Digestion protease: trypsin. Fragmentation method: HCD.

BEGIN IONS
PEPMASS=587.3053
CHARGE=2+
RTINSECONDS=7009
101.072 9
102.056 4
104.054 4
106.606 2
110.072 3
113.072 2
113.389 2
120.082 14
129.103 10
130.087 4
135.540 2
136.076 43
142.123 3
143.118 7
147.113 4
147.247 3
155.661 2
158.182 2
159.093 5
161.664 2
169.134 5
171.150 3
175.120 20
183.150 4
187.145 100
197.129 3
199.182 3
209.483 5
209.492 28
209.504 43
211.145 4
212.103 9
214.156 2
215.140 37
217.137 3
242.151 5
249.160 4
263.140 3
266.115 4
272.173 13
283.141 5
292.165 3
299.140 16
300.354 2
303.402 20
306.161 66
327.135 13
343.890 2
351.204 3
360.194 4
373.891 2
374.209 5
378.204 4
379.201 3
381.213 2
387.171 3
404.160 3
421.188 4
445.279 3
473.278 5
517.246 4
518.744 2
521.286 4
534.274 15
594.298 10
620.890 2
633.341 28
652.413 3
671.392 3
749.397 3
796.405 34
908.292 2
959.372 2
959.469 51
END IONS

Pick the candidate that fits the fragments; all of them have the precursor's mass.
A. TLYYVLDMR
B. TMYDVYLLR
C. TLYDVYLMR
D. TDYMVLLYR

Candidate A, TLYYVLDMR.

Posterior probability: 99%
Marked peaks: 104.054 immonium M, 136.076 immonium Y, 175.120 y(1), 187.145 a(2), 197.129 b(2)-H2O, 215.140 b(2), 263.140 internal YV, 299.140 internal YY-CO, 306.161 y(2), 327.135 internal YY, 360.194 b(3)-H2O, 378.204 b(3), 404.160 y(3)-NH3, 421.188 y(3), 517.246 y(4)-NH3, 534.274 y(4), 633.341 y(5), 796.405 y(6), 959.469 y(7)